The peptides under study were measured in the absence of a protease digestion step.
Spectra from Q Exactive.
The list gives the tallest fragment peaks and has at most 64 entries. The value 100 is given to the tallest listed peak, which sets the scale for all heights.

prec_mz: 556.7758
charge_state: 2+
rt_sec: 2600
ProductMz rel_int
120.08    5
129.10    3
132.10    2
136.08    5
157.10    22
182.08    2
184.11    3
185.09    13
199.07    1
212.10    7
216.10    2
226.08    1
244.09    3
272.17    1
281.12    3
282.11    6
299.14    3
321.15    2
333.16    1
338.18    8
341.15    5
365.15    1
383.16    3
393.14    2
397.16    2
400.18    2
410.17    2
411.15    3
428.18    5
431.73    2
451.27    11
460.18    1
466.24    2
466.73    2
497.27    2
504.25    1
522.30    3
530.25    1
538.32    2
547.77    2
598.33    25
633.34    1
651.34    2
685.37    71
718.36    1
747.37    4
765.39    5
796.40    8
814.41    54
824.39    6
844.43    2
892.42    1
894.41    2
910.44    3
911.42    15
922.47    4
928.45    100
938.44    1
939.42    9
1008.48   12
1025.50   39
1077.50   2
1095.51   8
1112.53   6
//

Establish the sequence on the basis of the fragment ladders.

The precursor, m/z 556.7758 with charge state 2+, has neutral mass 1111.537 Da.

The y ladder begins at 19.018 (water plus a proton) and is read from the C-terminus:
y1 182.08: +163.06 = Y
y2 338.18: +156.10 = R
y3 451.27: +113.09 = L/I
y4 598.33: +147.06 = F
y5 685.37: +87.04 = S
y6 814.41: +129.04 = E
y7 928.45: +114.04 = N
y8 1025.50: +97.05 = P
The last y ion falls 87.04 short of MH+, which corresponds to S

b ions in order from the N-terminus, measured from a proton (1.007):
b2 185.09: +184.08 = possibly P + S (order not shown)
b3 299.14: +114.05 = N
b4 428.18: +129.04 = E

Answer: the peptide is SPNESFLRY, with calculated mass 1111.530 Da. Telling L from I takes more than these masses.

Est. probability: 0.99
Marked peaks: 928.45 = y7+, 685.37 = y5+, 814.41 = y6+, 1025.50 = y8+, 598.33 = y4+, 157.10 = a2+, 911.42 = y7-NH3+, 185.09 = b2+, 1008.48 = y8-NH3+, 451.27 = y3+, 796.40 = y6-H2O+, 338.18 = y2+, 212.10 = int PN, 1112.53 = prec+, 282.11 = b3-NH3+, 428.18 = b4+, 136.08 = Y immonium, 341.15 = int PNE, 120.08 = F immonium, 910.44 = y7-H2O+, 281.12 = b3-H2O+, 184.11 = int PN-CO, 244.09 = int NE, 411.15 = b4-NH3+, 299.14 = b3+, 182.08 = y1+, 216.10 = int NE-CO, 400.18 = a4+, 321.15 = y2-NH3+, 410.17 = b4-H2O+, 466.24 = b8++, 547.77 = prec-H2O++, 226.08 = int NE-H2O, 504.25 = y8-H2O++